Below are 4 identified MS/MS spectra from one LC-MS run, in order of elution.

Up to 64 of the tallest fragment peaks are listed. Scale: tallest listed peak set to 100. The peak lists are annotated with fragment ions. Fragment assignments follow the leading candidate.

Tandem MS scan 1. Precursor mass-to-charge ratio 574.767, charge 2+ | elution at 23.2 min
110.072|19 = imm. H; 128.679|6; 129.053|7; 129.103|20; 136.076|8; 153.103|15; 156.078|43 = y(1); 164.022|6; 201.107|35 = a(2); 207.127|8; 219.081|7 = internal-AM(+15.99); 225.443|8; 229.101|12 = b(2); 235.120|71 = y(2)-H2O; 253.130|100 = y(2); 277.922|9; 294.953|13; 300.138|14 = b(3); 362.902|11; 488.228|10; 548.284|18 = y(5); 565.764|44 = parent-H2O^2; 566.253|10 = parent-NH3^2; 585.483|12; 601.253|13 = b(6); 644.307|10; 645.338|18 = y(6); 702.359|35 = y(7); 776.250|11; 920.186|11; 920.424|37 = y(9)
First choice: PMAM(+15.99)GPPPTPH (99%)
Modifications: oxidation on M4
Bond coverage: 7 of 10
Source protein: SWI/SNF complex subunit SMARCC1 (SMARCC1, Q92922)
Taxon: Homo sapiens

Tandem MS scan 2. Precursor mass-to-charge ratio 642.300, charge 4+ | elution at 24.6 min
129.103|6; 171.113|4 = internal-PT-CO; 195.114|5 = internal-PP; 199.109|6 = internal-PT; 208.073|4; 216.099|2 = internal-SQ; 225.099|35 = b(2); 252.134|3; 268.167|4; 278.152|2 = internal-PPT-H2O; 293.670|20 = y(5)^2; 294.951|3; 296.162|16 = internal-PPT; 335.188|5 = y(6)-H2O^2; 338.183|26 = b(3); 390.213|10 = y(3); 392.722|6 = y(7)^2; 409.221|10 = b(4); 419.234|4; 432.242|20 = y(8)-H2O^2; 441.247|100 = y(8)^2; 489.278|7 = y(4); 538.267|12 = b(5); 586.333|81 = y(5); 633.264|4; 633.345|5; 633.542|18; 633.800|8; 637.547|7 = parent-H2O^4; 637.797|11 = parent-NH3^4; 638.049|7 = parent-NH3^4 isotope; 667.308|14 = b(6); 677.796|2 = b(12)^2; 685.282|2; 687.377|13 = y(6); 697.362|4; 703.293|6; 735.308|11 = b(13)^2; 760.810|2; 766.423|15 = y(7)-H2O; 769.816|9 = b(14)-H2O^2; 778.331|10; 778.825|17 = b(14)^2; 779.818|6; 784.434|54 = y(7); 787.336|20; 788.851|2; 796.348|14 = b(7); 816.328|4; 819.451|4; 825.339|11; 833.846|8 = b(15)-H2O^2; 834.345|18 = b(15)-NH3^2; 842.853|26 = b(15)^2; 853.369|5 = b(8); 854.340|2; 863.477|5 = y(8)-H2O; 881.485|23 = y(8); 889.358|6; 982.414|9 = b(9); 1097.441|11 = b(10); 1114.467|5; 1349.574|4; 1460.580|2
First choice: SHLAEEEGEDKEDSQPPTPVSQR via the M+1 peak (90%)
Modifications: none
Bond coverage: 18 of 22
Source protein: Zinc finger protein ubi-d4 (DPF2, Q92785)
Taxon: Homo sapiens

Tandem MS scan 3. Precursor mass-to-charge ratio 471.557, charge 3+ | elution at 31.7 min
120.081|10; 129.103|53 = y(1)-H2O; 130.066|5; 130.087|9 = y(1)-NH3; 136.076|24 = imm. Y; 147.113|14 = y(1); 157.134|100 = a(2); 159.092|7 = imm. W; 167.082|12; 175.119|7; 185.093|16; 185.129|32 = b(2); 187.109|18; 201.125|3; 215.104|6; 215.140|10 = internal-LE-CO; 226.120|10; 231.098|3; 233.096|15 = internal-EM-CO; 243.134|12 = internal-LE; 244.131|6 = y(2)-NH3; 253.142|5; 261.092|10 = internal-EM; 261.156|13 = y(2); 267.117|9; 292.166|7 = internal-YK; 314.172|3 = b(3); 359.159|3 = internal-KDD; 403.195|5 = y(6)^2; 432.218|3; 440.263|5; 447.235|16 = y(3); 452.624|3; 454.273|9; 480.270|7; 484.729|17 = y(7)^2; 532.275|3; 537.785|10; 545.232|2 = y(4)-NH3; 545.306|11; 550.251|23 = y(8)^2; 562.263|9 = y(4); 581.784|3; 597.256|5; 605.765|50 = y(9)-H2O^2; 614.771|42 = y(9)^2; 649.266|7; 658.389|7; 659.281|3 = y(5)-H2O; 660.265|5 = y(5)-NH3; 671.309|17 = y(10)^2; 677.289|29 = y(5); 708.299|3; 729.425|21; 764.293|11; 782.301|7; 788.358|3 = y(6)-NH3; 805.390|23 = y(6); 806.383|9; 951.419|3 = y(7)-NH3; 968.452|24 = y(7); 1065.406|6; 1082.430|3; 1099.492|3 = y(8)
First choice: ALEMYKDDWNK (99%)
Modifications: none
Bond coverage: 10 of 10

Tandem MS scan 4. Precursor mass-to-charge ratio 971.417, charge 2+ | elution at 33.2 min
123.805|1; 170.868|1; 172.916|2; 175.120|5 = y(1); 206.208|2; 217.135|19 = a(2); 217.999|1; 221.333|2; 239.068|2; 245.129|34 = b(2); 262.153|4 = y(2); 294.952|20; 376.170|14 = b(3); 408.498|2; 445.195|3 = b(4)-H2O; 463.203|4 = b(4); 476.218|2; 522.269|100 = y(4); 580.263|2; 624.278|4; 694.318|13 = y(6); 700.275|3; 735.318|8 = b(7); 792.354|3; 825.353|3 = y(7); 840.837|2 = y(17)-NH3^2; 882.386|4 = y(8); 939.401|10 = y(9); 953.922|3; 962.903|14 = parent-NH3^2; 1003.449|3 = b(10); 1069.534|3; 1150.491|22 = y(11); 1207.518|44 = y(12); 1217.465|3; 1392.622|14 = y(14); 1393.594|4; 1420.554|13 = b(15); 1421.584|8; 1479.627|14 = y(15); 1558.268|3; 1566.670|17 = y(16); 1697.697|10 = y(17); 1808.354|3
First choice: PFMSSGQGPNGGMGDPYSR (99%)
Modifications: none
Bond coverage: 13 of 18
Source protein: AT-rich interactive domain-containing protein 1A (ARID1A, O14497)
Taxon: Homo sapiens

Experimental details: The specimen is from Homo sapiens. Fragmentation mode: HCD.